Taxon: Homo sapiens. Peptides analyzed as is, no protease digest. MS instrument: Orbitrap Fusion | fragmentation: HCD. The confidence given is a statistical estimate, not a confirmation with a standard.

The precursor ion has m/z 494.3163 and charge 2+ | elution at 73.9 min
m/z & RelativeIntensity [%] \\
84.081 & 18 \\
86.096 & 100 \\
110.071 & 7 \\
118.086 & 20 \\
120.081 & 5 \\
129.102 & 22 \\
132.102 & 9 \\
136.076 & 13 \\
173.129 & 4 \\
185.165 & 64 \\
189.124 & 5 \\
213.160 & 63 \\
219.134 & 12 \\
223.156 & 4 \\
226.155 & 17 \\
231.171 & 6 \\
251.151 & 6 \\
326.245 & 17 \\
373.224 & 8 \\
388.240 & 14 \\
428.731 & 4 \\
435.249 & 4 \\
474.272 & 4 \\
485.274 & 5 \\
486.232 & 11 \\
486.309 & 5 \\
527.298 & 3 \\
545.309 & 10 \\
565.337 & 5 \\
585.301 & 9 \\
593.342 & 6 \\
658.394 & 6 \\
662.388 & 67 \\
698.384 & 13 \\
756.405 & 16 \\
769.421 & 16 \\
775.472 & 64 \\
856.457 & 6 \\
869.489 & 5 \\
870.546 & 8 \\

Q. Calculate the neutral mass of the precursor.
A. The expression (m/z − 1.00728) × 2 evaluates to 986.618 Da.

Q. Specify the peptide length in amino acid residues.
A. The peptide has 9 residues.

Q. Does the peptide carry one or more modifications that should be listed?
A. No modifications to list.

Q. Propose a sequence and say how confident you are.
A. VILPKFTAV (confident)

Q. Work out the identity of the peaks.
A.
* 118.09 = y1
* 189.12 = y2
* 565.34 = y5
* 662.39 = y6
* 775.47 = y7
* 388.24 = y7++
* 213.16 = b2
* 326.25 = b3
* 870.55 = b8
* 185.17 = a2
* 226.16 = int(PK)
* 373.22 = int(PKF)
* 474.27 = int(PKFT)
* 486.31 = int(LPKF)
* 545.31 = int(PKFTA)
* 84.08 = Imm-K-NH3
* 86.10 = Imm-L/I
* 120.08 = Imm-F
Further peaks fit a co-eluting peptide: RVDDVLASL/2 at m/z 494.28, with y1 132.10, y2 219.13, b4 486.23, b5 585.30, b6 698.38, b7 769.42, b8 856.46